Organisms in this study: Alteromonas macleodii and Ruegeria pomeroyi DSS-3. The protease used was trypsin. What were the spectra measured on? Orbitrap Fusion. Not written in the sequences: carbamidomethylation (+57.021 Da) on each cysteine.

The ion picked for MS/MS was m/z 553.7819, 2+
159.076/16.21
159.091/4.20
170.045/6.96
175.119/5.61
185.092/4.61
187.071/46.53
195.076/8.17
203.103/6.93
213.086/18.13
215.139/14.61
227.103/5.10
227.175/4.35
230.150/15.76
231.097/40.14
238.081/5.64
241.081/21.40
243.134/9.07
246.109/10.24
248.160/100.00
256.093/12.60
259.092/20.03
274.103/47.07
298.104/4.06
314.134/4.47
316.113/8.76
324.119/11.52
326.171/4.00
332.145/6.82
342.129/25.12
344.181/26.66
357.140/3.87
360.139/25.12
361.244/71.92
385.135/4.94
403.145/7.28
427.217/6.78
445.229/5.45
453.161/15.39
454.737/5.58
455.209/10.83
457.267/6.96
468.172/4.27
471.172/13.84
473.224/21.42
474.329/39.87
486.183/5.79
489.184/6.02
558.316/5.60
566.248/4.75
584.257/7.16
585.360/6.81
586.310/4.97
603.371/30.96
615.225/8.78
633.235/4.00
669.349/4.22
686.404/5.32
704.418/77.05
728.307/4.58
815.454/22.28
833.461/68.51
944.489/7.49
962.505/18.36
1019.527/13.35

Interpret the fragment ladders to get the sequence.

The precursor's neutral mass is 1105.549 Da, given m/z 553.7819 and charge 2+.

The y series goes from the C-terminus, and its starting value is water plus a proton (19.018):
y2 248.160: +229.142 = tentatively K + T, order unknown
y3 361.244: +113.084 = L/I
y4 474.329: +113.085 = L/I
y5 603.371: +129.042 = E
y6 704.418: +101.047 = T
y7 833.461: +129.043 = E
y8 962.505: +129.044 = E
y9 1019.527: +57.022 = G
Delta (MH+ - last y): 87.03 = S

b series, N-terminal residue first, counted from a proton (1.007):
b 274.103: +273.096 = tentatively C(+57.02) + L/I, or S + W, order unknown
b 403.145: +129.042 = E
b 633.235: +230.090 = tentatively E + T, or M + V, order unknown

From these steps alone: SGEETELL(229.142 Da). I and L are not distinguished.

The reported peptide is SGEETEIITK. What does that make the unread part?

229.142: TK, 229.143 by calculation
Calculated mass 1105.550 Da; observed 1105.549 Da.

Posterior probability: 99%
Annotated peaks: 248.160 y2 | 704.418 y6 | 361.244 y3 | 833.461 y7 | 274.103 b3 | 187.071 internal-GE | 231.097 internal-ET | 474.329 y4 | 603.371 y5 | 344.181 internal-TEI | 342.129 internal-EET-H2O | 360.139 internal-EET | 815.454 y7-H2O | 473.224 internal-ETEI | 241.081 internal-EE-H2O | 259.092 internal-EE | 962.505 y8 | 213.086 internal-ET-H2O | 159.076 internal-GE-CO | 230.150 y2-H2O | 215.139 internal-IT | 1019.527 y9 | 256.093 b3-H2O | 246.109 a3 | 243.134 internal-EI | 615.225 b6-H2O | 316.113 internal-GEE | 944.489 y8-H2O | 403.145 b4 | 457.267 internal-TEII | 203.103 internal-ET-CO | 585.360 y5-H2O | 489.184 internal-EETE | 486.183 b5-H2O | 686.404 y6-H2O | 385.135 b4-H2O | 728.307 b7-H2O | 227.175 internal-II | 298.104 internal-GEE-H2O | 326.171 internal-TEI-H2O | 633.235 b6